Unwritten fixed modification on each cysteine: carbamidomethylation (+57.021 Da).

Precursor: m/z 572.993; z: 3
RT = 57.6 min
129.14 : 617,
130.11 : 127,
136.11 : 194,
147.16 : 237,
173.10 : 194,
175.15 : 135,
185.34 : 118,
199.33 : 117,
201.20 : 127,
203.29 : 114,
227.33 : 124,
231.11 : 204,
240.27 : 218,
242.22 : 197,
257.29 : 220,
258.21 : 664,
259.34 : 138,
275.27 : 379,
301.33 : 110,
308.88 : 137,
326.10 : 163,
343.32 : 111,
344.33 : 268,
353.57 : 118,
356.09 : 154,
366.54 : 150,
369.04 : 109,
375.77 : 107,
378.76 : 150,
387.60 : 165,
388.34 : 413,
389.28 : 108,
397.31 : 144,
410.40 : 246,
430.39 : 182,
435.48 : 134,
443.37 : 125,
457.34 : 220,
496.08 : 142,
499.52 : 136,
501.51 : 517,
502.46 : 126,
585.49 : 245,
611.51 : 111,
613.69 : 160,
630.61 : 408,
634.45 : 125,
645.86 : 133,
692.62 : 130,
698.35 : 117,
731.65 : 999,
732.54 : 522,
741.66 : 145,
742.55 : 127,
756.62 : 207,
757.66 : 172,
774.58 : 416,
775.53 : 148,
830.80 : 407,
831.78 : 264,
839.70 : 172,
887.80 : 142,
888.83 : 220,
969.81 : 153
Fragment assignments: 129.14 (y(1)-H2O+) | 147.16 (y(1)+) | 242.22 (b(2)+) | 257.29 (y(2)-H2O+) | 275.27 (y(2)+) | 344.33 (b(6)++) | 366.54 (y(6)++) | 388.34 (y(3)+) | 389.28 (y(3)+ isotope) | 499.52 (b(4)+) | 501.51 (y(4)+) | 502.46 (y(4)+ isotope) | 630.61 (y(5)+) | 731.65 (y(6)+) | 732.54 (y(6)+ isotope) | 774.58 (b(7)+) | 775.53 (b(7)+ isotope) | 830.80 (y(7)+) | 831.78 (y(7)+ isotope) | 887.80 (b(8)+)
Candidate: LKQEMGSIVTELIQK
Estimated confidence: high
Theoretical neutral mass: 1715.9492 Da
Share of listed intensity explained: 48%
Order taken from the database: L1-K2, Q3-E4, M5-G6

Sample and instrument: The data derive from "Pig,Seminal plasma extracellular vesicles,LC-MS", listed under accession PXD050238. Species of origin: Sus scrofa domesticus. The sample: strain: Yorkshire; material: seminal plasma extracellular vesicles; extract: ultracentrifugation-isolated vesicles, urea lysis, FASP trypsin digest. enzyme=trypsin. The measurements used Orbitrap Fusion as the mass spectrometer and HCD for fragmentation. Expect fragment mass errors of up to 0.5 m/z.